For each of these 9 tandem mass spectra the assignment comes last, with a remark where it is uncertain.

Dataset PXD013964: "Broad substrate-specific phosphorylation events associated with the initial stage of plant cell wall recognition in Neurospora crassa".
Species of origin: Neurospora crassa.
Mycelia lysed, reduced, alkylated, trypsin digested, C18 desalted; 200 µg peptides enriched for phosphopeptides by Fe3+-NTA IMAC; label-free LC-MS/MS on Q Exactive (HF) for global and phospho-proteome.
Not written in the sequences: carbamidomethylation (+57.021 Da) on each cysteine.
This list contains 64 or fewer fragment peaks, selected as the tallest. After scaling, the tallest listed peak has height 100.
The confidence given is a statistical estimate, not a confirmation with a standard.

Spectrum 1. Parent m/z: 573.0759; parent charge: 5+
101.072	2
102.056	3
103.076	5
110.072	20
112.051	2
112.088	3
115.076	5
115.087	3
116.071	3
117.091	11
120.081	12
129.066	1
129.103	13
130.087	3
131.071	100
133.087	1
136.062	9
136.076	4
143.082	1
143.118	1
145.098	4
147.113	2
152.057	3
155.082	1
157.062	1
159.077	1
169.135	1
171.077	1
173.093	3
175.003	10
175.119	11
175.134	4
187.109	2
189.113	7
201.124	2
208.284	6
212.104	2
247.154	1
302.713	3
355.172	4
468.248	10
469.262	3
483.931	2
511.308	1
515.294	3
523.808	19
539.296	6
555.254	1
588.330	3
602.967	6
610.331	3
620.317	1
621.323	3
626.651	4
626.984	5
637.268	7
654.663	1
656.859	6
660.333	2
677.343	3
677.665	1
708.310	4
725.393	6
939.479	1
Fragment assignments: none made
Suggested sequence: none found

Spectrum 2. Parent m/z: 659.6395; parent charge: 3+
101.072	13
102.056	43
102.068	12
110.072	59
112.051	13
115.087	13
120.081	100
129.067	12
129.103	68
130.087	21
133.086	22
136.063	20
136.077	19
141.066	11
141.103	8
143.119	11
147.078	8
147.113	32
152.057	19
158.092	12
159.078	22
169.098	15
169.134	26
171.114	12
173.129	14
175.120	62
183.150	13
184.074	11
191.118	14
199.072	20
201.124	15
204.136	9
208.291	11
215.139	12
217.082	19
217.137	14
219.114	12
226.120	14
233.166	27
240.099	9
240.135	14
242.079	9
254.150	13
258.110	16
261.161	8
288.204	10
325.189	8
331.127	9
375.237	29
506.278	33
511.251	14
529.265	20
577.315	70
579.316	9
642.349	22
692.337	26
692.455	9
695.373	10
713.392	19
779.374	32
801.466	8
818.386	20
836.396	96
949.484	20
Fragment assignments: none made
Suggested sequence: none found

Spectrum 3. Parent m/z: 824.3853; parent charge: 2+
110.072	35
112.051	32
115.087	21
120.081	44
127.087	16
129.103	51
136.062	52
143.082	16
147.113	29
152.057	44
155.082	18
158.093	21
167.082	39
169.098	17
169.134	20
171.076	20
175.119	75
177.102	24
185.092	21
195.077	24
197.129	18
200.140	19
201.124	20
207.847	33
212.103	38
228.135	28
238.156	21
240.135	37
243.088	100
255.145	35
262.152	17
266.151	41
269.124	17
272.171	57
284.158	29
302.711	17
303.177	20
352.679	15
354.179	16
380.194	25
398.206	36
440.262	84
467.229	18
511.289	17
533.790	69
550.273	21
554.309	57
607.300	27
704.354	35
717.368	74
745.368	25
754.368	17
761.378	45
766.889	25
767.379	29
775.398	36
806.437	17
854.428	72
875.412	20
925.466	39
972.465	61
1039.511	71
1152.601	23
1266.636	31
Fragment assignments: 175.119: y1; 272.171: y2; 440.262: y4; 554.309: y5; 717.368: y6; 854.428: y7; 925.466: y8; 1039.511: y9; 1152.601: y10; 1266.636: y11; 158.093: y1-NH3; 255.145: y2-NH3; 171.076: b2-H3PO4; 284.158: b3-H3PO4; 398.206: b4-H3PO4; 511.289: b5-H3PO4; 775.398: parent-H3PO4 2+; 266.151: int PAP; 380.194: int NPAP; 110.072: imm H
Suggested sequence: S[Phospho]TLNLNAHYNPAPR
Certainty: 55%
Close rivals: ST[Phospho]LNLNAHYNPAPR (prob. 45%)

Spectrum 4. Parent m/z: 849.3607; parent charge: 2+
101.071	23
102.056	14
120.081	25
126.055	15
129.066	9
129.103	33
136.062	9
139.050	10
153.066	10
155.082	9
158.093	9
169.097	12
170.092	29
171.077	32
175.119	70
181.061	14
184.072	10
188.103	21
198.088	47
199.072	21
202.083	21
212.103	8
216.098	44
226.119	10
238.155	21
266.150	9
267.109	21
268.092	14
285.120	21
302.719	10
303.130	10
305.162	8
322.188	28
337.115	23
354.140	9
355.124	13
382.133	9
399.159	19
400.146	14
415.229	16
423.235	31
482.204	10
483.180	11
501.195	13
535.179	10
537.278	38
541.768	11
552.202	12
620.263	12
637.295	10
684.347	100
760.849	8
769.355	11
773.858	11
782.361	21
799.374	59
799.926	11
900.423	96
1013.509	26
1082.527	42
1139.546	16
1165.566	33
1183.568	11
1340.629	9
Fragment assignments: 175.119: y1; 322.188: y2; 423.235: y3; 537.278: y4; 684.347: y5; 799.374: y6; 900.423: y7; 1013.509: y8; 216.098: b2; 303.130: b3; 158.093: y1-NH3; 305.162: y2-NH3; 1082.527: y9-H3PO4; 541.768: y9-H3PO4 2+; 1183.568: y10-H3PO4; 198.088: b2-H2O; 199.072: b2-NH3; 285.120: b3-H2O; 399.159: b4-H2O; 400.146: b4-NH3; 501.195: b5-NH3; 101.071: a1; 188.103: a2; 184.072: int SN-H2O; 202.083: int SN; 382.133: int TS[Phospho]L; 483.180: int TS[Phospho]LT; 120.081: imm F
Suggested sequence: QSSNTS[Phospho]LTDFNTFR
Certainty: 99%
Close rivals: none
Modifications: phosphorylation on S6
Molecular formula: C68H105N20O29P
Theoretical neutral mass: 1696.7094 Da

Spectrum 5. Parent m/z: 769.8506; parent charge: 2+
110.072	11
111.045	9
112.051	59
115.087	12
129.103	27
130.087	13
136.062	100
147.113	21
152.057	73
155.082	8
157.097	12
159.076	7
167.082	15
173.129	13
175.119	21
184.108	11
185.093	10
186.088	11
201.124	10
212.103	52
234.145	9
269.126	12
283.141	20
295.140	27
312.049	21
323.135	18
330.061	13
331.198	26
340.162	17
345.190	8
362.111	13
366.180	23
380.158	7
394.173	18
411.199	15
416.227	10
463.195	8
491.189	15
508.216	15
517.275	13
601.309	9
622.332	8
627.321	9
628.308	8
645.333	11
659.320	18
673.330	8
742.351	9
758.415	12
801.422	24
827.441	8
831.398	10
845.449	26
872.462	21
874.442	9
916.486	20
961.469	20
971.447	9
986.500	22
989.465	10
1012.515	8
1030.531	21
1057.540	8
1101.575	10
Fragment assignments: 175.119: y1; 340.162: b4; 411.199: b5; 345.190: y3-H3PO4; 416.227: y4-H3PO4; 517.275: y5-H3PO4; 645.333: y6-H3PO4; 758.415: y7-H3PO4; 845.449: y8-H3PO4; 463.195: y8-H2O 2+; 916.486: y9-H3PO4; 1030.531: y10-H3PO4; 1101.575: y11-H3PO4; 323.135: b4-NH3; 394.173: b5-NH3; 508.216: b6-NH3; 269.126: int GPN; 283.141: int PNA
Suggested sequence: AGPNANASIQTATS[Phospho]R
Certainty: 70%
Close rivals: AGPNANASIQTAT[Phospho]SR (prob. 25%)

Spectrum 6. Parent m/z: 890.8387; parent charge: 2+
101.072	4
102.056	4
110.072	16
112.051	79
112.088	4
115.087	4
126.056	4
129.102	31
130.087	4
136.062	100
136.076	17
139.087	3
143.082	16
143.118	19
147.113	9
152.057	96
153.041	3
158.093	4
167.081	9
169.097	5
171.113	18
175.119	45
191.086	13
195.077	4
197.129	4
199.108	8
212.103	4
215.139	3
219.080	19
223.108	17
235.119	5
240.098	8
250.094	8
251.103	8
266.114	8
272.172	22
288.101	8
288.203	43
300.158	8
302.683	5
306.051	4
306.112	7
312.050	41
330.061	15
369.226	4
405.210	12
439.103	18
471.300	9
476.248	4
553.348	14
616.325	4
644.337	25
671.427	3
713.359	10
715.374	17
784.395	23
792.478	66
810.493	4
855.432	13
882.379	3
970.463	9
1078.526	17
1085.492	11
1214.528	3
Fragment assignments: 175.119: y1; 405.210: y3; 476.248: y4; 644.337: y6; 882.379: y8; 219.080: b2; 306.112: b3; 158.093: y1-NH3; 713.359: y7-H3PO4; 784.395: y8-H3PO4; 855.432: y9-H3PO4; 970.463: y10-H3PO4; 1085.492: y11-H3PO4; 1214.528: y12-H3PO4; 288.101: b3-H2O; 191.086: a2; 102.056: imm E; 112.088: imm R-NH3; 136.076: imm Y
Suggested sequence: SMSYEDDAAS[Phospho]PAATER
Certainty: 99%
Close rivals: none
Modifications: phosphorylation on S10
Molecular formula: C68H106N19O33PS
Theoretical neutral mass: 1779.6659 Da

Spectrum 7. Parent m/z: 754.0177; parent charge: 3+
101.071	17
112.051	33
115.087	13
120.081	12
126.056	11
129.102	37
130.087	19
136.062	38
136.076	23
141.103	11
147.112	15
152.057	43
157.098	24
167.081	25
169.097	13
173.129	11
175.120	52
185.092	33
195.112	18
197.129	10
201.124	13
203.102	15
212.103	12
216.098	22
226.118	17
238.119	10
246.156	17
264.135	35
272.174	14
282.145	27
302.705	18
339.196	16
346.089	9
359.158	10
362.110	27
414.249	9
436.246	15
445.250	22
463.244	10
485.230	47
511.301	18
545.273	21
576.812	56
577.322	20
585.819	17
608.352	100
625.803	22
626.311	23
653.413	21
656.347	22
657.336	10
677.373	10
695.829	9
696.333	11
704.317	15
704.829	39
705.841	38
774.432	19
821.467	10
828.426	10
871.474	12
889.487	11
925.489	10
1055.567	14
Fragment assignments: 175.120: y1; 246.156: y2; 414.249: y4; 511.301: y5; 608.352: y6; 485.230: y9 2+; 625.803: y12 2+; 203.102: b2; 677.373: y7-H3PO4; 339.196: y7-H3PO4 2+; 774.432: y8-H3PO4; 871.474: y9-H3PO4; 436.246: y9-H3PO4 2+; 1055.567: y11-H3PO4; 576.812: y12-H3PO4 2+; 185.092: b2-H2O; 359.158: b4-H2O; 264.135: int PPS-H2O; 282.145: int PPS; 362.110: int PPS[Phospho]; 101.071: imm Q; 577.322: y12-H3PO4 2+ isotope; 626.311: y12 2+ isotope
Suggested sequence: TTSSMSISSQPPSPPS[Phospho]PPPAAR
Certainty: 95%
Close rivals: none
Modifications: phosphorylation on S16
Molecular formula: C92H151N26O36PS
Theoretical neutral mass: 2259.0243 Da

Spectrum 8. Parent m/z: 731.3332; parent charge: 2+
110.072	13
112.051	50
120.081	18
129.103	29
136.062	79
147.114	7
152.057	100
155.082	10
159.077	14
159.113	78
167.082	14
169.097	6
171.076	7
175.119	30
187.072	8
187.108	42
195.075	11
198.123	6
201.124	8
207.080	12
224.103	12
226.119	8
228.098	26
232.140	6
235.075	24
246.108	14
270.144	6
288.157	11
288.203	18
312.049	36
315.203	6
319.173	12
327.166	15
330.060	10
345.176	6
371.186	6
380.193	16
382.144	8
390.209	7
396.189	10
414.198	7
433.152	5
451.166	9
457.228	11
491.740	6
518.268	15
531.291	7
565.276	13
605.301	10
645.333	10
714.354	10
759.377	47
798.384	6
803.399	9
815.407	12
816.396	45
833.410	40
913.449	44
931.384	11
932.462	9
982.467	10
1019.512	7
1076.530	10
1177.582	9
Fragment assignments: 175.119: y1; 288.203: y2; 931.384: y8; 187.108: b2; 288.157: b3; 345.176: b4; 645.333: y6-H2O; 833.410: y8-H3PO4; 932.462: y9-H3PO4; 1019.512: y10-H3PO4; 1076.530: y11-H3PO4; 1177.582: y12-H3PO4; 169.097: b2-H2O; 270.144: b3-H2O; 327.166: b4-H2O; 414.198: b5-H2O; 815.407: b9-H3PO4; 159.113: a2; 228.098: int TGS-H2O; 246.108: int TGS
Suggested sequence: SVTGSVT[Phospho]SNSSSLR
Certainty: 50%
Close rivals: SVTGSVTS[Phospho]NSSSLR (prob. 45%)

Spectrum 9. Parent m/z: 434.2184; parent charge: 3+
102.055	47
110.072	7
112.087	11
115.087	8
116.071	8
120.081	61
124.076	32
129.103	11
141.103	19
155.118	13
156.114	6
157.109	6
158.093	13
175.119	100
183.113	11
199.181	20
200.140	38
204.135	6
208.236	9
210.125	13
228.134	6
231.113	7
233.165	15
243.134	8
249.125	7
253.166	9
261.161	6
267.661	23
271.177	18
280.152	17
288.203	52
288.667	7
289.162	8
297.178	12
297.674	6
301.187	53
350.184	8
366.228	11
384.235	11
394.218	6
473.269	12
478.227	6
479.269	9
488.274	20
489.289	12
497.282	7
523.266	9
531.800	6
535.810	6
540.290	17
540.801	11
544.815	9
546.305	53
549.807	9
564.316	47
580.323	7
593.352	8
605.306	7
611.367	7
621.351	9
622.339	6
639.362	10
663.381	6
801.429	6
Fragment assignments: 175.119: y1; 288.203: y2; 564.316: y4; 663.381: y5; 228.134: b2; 384.235: b3; 157.109: y1-H2O; 158.093: y1-NH3; 271.177: y2-NH3; 546.305: y4-H2O; 488.274: y8-H3PO4 2+; 544.815: y9-H3PO4 2+; 210.125: b2-H2O; 366.228: b3-H2O; 540.290: b5-H3PO4; 639.362: b6-H3PO4; 200.140: a2; 233.165: int FL-CO; 261.161: int FL; 102.055: imm E; 112.087: imm R-NH3; 120.081: imm F
Suggested sequence: NIRS[Phospho]SVEFLR
Certainty: 50%
Close rivals: NIRSS[Phospho]VEFLR (prob. 45%)